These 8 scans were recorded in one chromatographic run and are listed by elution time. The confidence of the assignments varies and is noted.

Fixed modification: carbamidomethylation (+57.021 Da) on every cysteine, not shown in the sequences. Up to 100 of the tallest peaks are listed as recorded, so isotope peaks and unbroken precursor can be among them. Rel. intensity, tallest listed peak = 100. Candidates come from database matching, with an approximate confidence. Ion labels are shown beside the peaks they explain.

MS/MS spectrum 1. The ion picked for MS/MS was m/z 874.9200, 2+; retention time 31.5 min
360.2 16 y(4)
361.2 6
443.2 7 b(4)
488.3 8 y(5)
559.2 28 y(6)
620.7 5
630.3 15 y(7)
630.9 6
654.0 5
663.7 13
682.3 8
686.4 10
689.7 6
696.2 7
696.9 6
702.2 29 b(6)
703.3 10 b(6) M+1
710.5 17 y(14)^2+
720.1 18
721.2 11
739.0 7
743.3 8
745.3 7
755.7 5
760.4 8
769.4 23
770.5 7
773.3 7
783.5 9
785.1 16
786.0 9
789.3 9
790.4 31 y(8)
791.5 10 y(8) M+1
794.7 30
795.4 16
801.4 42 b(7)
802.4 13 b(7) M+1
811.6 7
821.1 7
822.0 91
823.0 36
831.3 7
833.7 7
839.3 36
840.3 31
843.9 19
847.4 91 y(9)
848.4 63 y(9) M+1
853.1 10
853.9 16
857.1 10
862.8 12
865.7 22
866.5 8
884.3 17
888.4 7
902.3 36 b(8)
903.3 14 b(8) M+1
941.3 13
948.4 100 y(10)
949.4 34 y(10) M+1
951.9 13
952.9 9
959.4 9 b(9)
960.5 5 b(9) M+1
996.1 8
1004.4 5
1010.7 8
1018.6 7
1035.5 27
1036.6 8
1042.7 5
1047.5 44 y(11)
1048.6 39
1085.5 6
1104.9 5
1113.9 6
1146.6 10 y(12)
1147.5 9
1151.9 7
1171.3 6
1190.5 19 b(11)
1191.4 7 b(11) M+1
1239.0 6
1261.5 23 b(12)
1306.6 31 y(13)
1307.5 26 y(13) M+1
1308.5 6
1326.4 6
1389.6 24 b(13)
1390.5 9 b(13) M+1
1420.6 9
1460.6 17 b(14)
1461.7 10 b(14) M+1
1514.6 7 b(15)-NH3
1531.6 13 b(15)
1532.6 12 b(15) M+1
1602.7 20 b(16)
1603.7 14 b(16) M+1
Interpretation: N(+0.98)DVICVVTGCAAQAAAK
Confidence: 0.98
Mods: deamidation on N1
Elemental formula: C71H121N21O26S2
Monoisotopic mass: 1747.8233 Da
Precursor error: +1.2 ppm
Bonds covered: 14 of 16

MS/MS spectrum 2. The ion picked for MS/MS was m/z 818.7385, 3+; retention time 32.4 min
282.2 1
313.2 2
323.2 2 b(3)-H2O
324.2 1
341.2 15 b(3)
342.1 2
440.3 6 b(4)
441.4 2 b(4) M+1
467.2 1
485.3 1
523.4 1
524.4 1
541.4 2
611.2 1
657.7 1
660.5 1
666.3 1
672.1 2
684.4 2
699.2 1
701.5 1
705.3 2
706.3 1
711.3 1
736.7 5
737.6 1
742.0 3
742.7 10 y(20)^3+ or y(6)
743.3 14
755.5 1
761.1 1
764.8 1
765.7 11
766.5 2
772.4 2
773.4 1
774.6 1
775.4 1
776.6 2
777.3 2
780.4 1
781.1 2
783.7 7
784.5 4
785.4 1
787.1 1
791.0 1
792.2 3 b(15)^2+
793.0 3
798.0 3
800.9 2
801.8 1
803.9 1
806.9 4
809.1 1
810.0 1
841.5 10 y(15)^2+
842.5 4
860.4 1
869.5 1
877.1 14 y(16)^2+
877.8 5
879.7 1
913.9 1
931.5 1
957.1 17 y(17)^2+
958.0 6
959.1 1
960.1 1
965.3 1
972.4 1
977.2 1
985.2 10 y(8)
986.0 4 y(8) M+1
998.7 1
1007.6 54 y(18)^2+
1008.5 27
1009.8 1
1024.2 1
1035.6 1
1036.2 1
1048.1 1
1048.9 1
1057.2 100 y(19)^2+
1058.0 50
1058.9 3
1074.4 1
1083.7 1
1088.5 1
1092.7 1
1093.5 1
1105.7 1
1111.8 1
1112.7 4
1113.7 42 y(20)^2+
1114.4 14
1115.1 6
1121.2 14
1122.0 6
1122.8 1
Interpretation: NLIVTCANPTIEAANEMMVHPK as its M+1 isotope
Confidence: 0.90
Mods: only the fixed ones
Elemental formula: C104H173N29O33S3
Monoisotopic mass: 2452.1913 Da
Bonds covered: 8 of 21

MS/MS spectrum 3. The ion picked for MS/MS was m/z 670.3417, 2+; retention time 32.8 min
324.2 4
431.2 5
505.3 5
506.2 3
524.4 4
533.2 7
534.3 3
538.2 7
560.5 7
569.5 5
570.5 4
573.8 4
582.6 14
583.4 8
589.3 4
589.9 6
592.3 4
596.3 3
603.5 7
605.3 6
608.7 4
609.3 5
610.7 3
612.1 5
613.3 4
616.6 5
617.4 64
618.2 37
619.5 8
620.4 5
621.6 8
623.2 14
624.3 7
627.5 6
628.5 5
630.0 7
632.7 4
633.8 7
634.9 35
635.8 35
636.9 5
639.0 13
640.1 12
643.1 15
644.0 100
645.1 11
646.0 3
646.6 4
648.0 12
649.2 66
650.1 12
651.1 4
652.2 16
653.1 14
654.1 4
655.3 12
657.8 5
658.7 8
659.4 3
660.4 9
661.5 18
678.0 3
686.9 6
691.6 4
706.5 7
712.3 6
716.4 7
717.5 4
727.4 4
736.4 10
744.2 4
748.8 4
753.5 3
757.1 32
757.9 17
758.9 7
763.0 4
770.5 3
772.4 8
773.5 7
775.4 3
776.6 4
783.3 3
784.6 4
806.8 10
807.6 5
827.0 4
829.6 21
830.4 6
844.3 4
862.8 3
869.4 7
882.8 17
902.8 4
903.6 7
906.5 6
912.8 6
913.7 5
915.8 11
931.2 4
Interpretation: no confident match

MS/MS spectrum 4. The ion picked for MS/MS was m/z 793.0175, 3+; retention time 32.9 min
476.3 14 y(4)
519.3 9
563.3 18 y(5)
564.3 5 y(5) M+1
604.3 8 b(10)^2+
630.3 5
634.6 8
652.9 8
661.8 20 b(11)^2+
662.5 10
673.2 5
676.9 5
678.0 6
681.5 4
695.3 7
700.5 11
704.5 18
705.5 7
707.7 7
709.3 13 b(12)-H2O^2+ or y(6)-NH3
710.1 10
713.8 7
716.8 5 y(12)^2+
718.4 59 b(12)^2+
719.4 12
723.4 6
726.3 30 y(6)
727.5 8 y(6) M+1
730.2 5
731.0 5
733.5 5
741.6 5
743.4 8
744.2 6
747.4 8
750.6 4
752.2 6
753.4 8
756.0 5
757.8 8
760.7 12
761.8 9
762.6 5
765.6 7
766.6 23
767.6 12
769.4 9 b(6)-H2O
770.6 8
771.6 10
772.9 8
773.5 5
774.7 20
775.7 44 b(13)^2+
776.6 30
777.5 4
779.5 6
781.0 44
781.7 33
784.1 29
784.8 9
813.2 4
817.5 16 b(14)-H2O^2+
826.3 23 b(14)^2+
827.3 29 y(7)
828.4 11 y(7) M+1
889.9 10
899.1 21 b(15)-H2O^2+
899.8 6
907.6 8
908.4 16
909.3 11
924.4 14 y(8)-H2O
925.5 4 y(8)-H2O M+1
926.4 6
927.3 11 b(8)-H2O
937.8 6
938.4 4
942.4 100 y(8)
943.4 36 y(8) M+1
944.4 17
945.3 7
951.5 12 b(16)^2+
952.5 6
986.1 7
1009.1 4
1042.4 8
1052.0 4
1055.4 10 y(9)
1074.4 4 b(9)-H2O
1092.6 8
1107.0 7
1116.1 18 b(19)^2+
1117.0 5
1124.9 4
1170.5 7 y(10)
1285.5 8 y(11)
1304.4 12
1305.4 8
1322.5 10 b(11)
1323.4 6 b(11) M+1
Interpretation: EDYLHQ(+0.98)SAFDDIDTYSSLEK
Confidence: 0.90
Mods: deamidation on Q6
Elemental formula: C104H149N23O41
Monoisotopic mass: 2376.0281 Da
Precursor error: +1.1 ppm
Bonds covered: 10 of 19
Species: Eubacterium limosum

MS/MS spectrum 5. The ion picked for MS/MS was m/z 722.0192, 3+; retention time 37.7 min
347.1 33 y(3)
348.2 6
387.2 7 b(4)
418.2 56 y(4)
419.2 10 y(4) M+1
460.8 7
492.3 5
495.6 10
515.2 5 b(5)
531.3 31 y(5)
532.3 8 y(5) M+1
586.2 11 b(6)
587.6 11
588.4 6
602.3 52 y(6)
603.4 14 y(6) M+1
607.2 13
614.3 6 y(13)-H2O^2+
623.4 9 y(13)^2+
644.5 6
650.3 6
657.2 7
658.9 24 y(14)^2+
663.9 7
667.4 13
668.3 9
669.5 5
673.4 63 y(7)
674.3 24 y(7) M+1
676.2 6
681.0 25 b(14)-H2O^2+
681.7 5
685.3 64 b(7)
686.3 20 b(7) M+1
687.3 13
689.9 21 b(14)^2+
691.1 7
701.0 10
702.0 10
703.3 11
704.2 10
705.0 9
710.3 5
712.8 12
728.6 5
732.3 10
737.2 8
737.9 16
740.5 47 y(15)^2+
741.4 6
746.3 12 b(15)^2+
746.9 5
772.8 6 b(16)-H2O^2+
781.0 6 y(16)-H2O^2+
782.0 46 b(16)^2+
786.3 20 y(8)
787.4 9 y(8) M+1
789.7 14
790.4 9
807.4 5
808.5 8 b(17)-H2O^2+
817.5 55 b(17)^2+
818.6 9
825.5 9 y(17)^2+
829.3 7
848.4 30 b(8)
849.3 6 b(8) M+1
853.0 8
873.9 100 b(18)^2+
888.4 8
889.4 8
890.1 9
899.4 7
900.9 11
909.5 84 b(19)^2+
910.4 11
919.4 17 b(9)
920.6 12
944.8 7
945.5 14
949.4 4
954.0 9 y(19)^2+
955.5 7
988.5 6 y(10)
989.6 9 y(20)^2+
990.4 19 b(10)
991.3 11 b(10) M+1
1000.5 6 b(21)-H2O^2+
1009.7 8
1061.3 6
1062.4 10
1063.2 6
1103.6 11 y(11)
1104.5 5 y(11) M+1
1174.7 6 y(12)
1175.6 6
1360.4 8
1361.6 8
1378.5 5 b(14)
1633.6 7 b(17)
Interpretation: ADAEQAVYAAADN(+0.98)SLAAIAAEK
Confidence: 0.85
Mods: deamidation on N13
Elemental formula: C92H146N24O36
Monoisotopic mass: 2163.0332 Da
Precursor error: +1.2 ppm
Bonds covered: 17 of 21
Species: Eubacterium limosum

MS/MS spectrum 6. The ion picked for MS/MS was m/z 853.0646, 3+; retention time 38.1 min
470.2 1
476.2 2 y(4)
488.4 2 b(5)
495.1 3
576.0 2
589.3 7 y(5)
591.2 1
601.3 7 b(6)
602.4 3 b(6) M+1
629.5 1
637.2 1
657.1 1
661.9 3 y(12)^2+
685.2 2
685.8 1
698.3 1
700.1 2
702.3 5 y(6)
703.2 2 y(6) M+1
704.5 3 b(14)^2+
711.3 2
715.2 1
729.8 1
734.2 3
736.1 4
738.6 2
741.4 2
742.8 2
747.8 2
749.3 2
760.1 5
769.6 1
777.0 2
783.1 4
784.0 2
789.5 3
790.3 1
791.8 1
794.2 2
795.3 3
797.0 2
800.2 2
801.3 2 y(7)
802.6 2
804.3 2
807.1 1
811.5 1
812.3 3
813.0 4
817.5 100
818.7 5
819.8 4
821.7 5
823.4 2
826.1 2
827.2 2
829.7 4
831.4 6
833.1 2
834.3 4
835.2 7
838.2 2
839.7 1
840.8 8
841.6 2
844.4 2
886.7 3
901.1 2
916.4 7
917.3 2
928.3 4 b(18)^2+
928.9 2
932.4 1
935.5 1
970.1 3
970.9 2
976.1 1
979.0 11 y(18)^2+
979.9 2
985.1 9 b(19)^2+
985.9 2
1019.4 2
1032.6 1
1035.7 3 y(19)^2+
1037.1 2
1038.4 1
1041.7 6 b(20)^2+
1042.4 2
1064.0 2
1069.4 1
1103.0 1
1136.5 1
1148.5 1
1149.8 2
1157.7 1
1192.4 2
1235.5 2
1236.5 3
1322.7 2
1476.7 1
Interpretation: SGVMLIGEM(+15.99)SDVN(+0.98)GSFDVLIDDAR
Confidence: 0.95
Mods: oxidation on M9 and deamidation on N13
Elemental formula: C107H173N27O41S2
Monoisotopic mass: 2556.1724 Da
Precursor error: -0.2 ppm
Bonds covered: 8 of 23

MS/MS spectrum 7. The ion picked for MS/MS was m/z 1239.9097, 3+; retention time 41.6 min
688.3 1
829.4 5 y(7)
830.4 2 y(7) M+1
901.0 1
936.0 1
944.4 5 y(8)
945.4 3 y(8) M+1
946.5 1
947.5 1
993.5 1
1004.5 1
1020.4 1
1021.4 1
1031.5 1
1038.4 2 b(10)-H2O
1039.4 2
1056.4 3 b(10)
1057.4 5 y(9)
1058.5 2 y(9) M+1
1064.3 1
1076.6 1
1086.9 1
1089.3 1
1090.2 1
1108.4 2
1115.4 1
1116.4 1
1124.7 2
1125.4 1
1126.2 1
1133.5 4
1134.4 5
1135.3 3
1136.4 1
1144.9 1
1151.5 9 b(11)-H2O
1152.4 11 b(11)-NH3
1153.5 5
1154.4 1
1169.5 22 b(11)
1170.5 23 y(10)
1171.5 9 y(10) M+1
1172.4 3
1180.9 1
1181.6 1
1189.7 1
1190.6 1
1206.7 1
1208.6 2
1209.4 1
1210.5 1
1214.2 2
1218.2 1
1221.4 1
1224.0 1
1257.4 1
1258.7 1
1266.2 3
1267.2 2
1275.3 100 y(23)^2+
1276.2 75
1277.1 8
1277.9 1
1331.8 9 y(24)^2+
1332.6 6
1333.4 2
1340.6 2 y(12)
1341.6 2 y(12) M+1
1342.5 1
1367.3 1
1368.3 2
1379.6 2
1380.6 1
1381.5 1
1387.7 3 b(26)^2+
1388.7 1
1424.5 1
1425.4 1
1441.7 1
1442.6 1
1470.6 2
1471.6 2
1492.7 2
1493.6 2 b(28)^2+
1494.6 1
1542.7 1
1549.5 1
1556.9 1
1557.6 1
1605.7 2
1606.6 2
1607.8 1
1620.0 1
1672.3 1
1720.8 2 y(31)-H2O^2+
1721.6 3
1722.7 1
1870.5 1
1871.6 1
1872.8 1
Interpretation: TASYADDFNAIPGFADYVQDN(+0.98)TGLILDPYFSSTK
Confidence: 0.50
Lower-ranked matches: TASYADDFNAIPGFADYVQ(+0.98)DNTGLILDPYFSSTK, probability 0.25
The site of the modification is ambiguous.

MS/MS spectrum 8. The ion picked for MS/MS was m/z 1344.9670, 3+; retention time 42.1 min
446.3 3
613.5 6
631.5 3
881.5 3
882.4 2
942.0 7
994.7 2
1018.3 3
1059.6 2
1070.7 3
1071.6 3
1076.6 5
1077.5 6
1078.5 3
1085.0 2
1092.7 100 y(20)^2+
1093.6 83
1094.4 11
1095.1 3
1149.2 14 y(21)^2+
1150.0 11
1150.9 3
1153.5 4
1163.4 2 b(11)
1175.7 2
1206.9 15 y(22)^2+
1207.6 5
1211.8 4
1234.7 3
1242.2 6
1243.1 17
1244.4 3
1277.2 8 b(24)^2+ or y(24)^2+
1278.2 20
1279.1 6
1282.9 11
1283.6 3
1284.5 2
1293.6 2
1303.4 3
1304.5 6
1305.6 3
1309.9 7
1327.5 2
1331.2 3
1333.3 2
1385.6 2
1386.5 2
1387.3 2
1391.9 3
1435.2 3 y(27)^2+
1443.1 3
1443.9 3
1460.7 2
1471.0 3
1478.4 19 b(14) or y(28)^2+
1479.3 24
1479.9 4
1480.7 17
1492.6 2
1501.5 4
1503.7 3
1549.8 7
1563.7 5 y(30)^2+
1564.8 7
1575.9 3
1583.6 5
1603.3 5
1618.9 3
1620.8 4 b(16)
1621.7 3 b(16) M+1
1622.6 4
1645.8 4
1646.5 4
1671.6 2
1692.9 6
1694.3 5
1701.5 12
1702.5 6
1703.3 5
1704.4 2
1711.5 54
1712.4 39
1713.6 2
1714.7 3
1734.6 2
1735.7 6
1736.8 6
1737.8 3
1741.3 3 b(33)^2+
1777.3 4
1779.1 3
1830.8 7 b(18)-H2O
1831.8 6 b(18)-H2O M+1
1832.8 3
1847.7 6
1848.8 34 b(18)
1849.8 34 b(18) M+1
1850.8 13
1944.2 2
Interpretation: IINTSDVYGISSQ(+0.98)VAADIPGFENCPTESALAQMAMMAK as its M+1 isotope
Confidence: 0.55
Lower-ranked matches: IIN(+0.98)TSDVYGISSQVAADIPGFENCPTESALAQMAMMAK as its M+1 isotope, probability 0.20; IINTSDVYGISSQVAADIPGFEN(+0.98)CPTESALAQMAMMAK as its M+1 isotope, probability 0.10
Species: Eubacterium limosum

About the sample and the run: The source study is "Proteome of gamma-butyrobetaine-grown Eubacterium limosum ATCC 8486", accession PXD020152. The sample was sourced from Eubacterium limosum. Conditions of this sample: strain: ATCC 8486; genome: CP019962.1; material: cells; treatment: gamma-butyrobetaine as growth substrate; dose: 50 mM; medium: defined anaerobic low salt medium. Digested with trypsin. Acquired on Orbitrap Fusion. Low-resolution MS/MS; allow 0.5 m/z on fragment masses.